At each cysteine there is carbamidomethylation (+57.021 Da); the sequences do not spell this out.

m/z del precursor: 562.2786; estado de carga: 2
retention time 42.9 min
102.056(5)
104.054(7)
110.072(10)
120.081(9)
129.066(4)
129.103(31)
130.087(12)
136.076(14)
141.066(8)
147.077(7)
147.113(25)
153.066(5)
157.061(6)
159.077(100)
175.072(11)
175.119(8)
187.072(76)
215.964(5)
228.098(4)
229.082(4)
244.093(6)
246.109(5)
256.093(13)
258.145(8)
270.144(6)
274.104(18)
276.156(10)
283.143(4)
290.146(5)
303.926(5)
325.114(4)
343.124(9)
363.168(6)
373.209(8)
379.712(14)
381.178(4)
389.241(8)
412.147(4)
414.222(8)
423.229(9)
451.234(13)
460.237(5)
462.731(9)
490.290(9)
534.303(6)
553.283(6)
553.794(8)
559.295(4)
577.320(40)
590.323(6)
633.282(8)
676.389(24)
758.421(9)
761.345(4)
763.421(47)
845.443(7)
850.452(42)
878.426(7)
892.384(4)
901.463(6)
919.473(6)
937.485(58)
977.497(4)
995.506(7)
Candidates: {"DASSSVSTLEK": 0.99}
Elemental formula: C45H78N12O21
Calculated monoisotopic mass: 1122.5404 Da
Backbone bonds with an ion: 9 of 10
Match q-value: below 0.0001
Protein's organism: Mus musculus
Peak assignments:
imm(E): 102.056
y1-H2O: 129.103
y1-NH3: 130.087
internal SS-CO: 147.077
y1: 147.113
internal SS-H2O: 157.061
a2: 159.077
internal SS: 175.072
b2: 187.072
a3: 246.109
b3-H2O: 256.093
y2-H2O: 258.145
b3: 274.104
y2: 276.156
b4-H2O: 343.124
y7-H2O^2: 373.209
y3: 389.241
y9-H2O^2: 460.237
y4: 490.290
y5: 577.320
y6: 676.389
y7: 763.421
y8: 850.452
y9-H2O: 919.473
y9: 937.485

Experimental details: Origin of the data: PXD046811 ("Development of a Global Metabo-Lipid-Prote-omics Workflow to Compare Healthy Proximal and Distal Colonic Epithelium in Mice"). The sample under study is from Mus musculus. Conditions of this sample: genotype: wild type; health: healthy. The sample was digested using trypsin. Acquisition: HCD on Q Exactive HF-X.